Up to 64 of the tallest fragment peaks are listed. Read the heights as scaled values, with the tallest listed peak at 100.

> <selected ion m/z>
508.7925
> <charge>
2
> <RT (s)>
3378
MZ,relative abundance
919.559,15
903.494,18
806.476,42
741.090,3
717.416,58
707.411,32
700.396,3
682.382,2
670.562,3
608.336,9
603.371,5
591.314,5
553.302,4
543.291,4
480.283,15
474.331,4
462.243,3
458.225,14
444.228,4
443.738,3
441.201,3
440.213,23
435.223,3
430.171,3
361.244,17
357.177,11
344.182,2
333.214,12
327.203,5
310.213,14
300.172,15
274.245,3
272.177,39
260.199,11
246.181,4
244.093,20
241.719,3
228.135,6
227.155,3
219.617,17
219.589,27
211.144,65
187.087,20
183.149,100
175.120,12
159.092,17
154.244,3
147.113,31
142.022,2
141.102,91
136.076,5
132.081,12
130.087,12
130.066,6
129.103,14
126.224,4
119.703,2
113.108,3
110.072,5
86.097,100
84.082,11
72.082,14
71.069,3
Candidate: LWNELTIK, probability 99%
Modifications: none | Molecular formula: C48H77N11O13 | Calculated monoisotopic mass: 1015.5702 Da | Precursor mass error: +0.2 ppm | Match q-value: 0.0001 | Protein: 26S proteasome non-ATPase regulatory subunit 13 (Rpn9, Q7KMP8) | Location: 38-45 | Organism: Drosophila melanogaster | Measured neutral mass: 1015.570 Da
Peaks accounted for: 86.10 = imm. L/I | 717.42 = y6 | 272.18 = a2 | 147.11 = y1 | 903.49 = y7 | 361.24 = y3 | 159.09 = imm. W | 300.17 = b2 | 129.10 = y1-H2O | 458.23 = internal-NELT | 130.09 = y1-NH3 | 357.18 = internal-NEL | 260.20 = y2 | 84.08 = imm. K-NH3 | 603.37 = y5 | 474.33 = y4 | 700.40 = y6-NH3 | 443.74 = y7-NH3++ | 430.17 = internal-WNE | 344.18 = internal-ELT

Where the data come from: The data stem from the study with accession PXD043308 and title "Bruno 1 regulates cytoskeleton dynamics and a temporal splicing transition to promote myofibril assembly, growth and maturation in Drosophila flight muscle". Taxonomy: Drosophila melanogaster. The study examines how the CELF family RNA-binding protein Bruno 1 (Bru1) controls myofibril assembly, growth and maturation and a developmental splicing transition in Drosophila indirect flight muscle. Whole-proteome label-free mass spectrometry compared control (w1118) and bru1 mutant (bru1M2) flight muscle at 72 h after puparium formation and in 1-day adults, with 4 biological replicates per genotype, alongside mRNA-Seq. Sample conditions: material: flight muscle. Cleavage enzyme: trypsin. The spectra come from Q Exactive HF, and fragmentation was by HCD.